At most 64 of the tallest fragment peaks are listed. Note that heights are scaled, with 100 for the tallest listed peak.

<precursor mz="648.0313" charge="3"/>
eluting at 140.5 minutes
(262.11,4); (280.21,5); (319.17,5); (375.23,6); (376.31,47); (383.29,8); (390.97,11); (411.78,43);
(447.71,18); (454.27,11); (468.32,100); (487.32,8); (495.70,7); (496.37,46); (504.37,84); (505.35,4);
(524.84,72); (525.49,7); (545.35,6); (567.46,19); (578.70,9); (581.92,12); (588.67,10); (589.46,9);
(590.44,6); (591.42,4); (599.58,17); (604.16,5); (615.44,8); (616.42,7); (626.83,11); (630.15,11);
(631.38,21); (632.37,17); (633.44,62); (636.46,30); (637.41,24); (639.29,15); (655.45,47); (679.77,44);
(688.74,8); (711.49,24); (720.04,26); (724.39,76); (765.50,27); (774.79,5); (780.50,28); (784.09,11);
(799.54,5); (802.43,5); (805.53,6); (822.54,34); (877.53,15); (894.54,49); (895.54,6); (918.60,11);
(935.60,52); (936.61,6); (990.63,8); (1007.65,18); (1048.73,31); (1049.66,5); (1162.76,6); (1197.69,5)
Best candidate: [+229.1629]-GD[-18.0106]GPVQGIINFEQK[+229.1629] (good, 85%); alternatively something else (speculative, 15%)
Elemental formula: C82[13C]8H142N20[15N]2O25; Matched intensity: 63%; Bonds covered: 8 of 13; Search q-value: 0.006; Protein match: Superoxide dismutase [Cu-Zn] (SOD1, P00441); Residues: 11-24
Interpreted peaks: 468.32 [b8++]; 504.37 [y2]; 524.84 [b9++]; 633.44 [y3]; 935.60 [b8]; 894.54 [y5]; 376.31 [y1]; 655.45 [b11++]; 411.78 [b7++]; 822.54 [b7]; 1048.73 [b9]; 780.50 [y4]; 765.50 [b6]; 720.04 [b12++]; 1007.65 [y6]; 447.71 [y5++]; 877.53 [y5-NH3]; 581.92 [b10++]; 390.97 [y4++]; 784.09 [b13++]; 487.32 [y2-NH3]; 990.63 [y6-NH3]; 615.44 [y3-H2O]; 383.29 [b6++]; 1162.76 [b10]; 895.54 [y5 isotope]; 805.53 [b7-NH3]; 936.61 [b8 isotope]; 1049.66 [b9 isotope]; 505.35 [y2 isotope]

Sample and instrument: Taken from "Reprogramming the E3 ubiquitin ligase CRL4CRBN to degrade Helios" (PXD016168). Sample: Homo sapiens. Enzyme used for proteolysis: trypsin. The instrument in this experiment was Orbitrap Fusion Lumos; ions were fragmented by CID. Low-resolution MS/MS; allow 0.5 m/z on fragment masses.